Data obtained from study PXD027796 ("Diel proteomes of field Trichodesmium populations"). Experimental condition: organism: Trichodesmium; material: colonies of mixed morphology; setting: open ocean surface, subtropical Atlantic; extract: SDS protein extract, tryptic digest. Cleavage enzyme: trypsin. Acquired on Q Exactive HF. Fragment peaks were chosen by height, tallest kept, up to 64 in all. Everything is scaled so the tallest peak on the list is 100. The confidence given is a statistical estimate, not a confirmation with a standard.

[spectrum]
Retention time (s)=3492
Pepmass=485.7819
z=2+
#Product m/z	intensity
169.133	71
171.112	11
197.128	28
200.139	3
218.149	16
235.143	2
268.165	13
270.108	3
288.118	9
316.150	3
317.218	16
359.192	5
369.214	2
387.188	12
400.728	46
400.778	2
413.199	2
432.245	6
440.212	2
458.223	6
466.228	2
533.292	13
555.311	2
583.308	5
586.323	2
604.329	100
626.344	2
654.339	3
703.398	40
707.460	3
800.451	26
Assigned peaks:
218.149: y2+
317.218: y3+
432.245: y4+
533.292: y5+
604.329: y6+
703.398: y7+
800.451: y8+
400.728: y8++
171.112: b2+
268.165: b3+
654.339: b7+
200.139: y2-H2O+
586.323: y6-H2O+
169.133: int VP-CO
197.128: int VP
270.108: int ATD-H2O
288.118: int ATD
316.150: int TDV
369.214: int PVAT
387.188: int VATD
583.308: int PVATDV
Rank 1: AVPVATDVAK
How sure: 99%
Mods: none
Monoisotopic mass: 969.5495 Da
Precursor error: -0.3 ppm
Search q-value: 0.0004
Order not fixed by the main ion series: A1-V2, A9-K10